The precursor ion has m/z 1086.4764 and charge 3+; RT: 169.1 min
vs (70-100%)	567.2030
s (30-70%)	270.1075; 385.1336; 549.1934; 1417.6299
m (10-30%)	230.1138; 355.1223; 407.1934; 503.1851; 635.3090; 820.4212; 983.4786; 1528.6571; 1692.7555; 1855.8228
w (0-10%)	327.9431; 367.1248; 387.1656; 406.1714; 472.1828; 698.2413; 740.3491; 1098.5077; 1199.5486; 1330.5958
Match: [Gln->pyro-Glu]-QADGPDMQSLFTQYFQSMTDYGKDLMEK (very likely)
Formula: C142H209N33O49S3
Monoisotopic mass: 3256.4039 Da
Precursor error: +1.1 ppm
Explained intensity: 90%
Observed mass: 3256.407 Da
Annotated peaks: 230.11 = internal TQ; 270.11 = a3; 355.12 = b4; 385.13 = internal DGPD; 407.19 = y3; 472.18 = internal PDMQ; 549.19 = b6-H2O; 567.20 = b6; 635.31 = y5; 698.24 = b7; 820.42 = y7; 983.48 = y8; 1098.51 = y9; 1199.55 = y10; 1330.60 = y11; 1417.63 = y12; 1528.66 = y13-NH3; 1692.76 = y14; 1855.82 = y15

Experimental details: The digest was prepared with trypsin. MS used: Q Exactive Plus.